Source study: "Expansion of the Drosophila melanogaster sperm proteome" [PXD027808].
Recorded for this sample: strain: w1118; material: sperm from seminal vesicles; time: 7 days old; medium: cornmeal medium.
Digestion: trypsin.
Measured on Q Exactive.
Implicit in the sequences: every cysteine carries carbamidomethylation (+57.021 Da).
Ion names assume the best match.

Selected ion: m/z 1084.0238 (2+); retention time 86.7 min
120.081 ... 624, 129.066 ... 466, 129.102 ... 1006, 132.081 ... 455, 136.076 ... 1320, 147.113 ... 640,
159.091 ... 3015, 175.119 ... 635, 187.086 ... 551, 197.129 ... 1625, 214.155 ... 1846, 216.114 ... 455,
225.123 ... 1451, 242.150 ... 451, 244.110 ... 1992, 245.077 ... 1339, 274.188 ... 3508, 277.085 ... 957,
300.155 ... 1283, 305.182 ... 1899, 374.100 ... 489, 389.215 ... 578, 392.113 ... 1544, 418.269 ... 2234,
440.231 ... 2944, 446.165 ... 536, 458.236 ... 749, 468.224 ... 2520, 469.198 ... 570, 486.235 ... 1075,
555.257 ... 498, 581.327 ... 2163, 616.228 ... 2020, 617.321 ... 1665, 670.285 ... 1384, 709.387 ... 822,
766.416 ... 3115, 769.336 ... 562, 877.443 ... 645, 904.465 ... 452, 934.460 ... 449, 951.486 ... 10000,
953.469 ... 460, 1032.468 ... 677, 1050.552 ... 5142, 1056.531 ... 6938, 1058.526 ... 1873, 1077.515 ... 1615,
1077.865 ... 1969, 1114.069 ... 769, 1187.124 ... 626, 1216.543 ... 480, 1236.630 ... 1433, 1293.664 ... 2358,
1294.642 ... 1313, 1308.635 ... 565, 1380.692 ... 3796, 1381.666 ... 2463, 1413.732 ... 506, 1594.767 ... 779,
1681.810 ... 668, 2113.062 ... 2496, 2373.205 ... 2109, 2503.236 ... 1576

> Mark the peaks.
{"y1+": 147.113, "y3+": 305.182, "y4+": 418.269, "y5+": 581.327, "y7+": 709.387, "y8+": 766.416, "y10+": 951.486, "y11+": 1050.552, "y12+": 1236.630, "y13+": 1293.664, "y14+": 1380.692, "y16+": 1594.767, "y17+": 1681.810, "y18++": 934.460, "b3+": 300.155, "b4+": 486.235, "b11+": 1216.543, "y1-H2O+": 129.102, "y9-NH3+": 877.443, "b2-H2O+": 225.123, "b4-H2O+": 468.224, "b5-H2O+": 555.257, "b6-H2O+": 670.285, "a4+": 458.236, "int. GA": 129.066, "int. GW-CO": 216.114, "int. GW": 244.110, "int. GWSD": 446.165, "Imm-Y": 136.076, "Imm-W": 159.091}

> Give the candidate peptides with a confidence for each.
ELGWSDVSGWVGQGGAYLGTK (near certain, 99%)

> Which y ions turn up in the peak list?
y1, y3, y4, y5, y7, y8, y10, y11, y12, y13, y14, y16, y17 and y18.

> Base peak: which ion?
The ion at m/z 951.486 is y10+, corresponding to the last 10 residues (GQGGAYLGTK), charge 1+.

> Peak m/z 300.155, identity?
Ion b3+ is the peak at m/z 300.155: the first 3 residues (ELG), charge 1+.

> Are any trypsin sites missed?
No, none.